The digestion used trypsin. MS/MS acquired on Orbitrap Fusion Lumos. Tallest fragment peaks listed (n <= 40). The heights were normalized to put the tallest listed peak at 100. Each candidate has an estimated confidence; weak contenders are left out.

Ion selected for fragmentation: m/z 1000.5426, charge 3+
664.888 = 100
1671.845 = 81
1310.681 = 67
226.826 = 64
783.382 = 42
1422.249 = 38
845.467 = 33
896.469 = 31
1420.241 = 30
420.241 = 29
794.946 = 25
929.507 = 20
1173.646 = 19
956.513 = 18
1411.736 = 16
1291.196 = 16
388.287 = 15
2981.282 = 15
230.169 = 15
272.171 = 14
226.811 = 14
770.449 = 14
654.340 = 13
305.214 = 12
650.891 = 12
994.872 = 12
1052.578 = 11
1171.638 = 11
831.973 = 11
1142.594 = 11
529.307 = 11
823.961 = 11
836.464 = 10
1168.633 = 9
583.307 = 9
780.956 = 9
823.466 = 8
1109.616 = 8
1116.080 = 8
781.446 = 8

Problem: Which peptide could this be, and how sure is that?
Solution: (tmtpro)-DYAEIK(tmtpro)PYTPAWGEQITGVPR
Confidence: 0.99

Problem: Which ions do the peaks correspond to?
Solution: 664.89 [b6^2], 1671.85 [y15], 1310.68 [y12], 783.38 [b4], 845.47 [b9^2], 896.47 [b5], 420.24 [b1], 794.95 [b8^2], 929.51 [b11^2], 1173.65 [y18^2], 956.51 [y9], 1411.74 [y13], 272.17 [y2], 770.45 [y7], 654.34 [b3], 305.21 [intact tag], 994.87 [parent-NH3^3], 1052.58 [y16^2], 1142.59 [y10], 529.31 [y5], 836.46 [b9-H2O^2], 583.31 [b2]

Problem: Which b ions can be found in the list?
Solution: b1, b2, b3, b4, b5, b6, b8, b9 and b11.

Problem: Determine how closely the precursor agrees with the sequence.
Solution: The m/z calculates to 1000.5423, so the error is +0.3 ppm.

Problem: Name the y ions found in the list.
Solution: y2, y5, y7, y9, y10, y12, y13, y15, y16 and y18.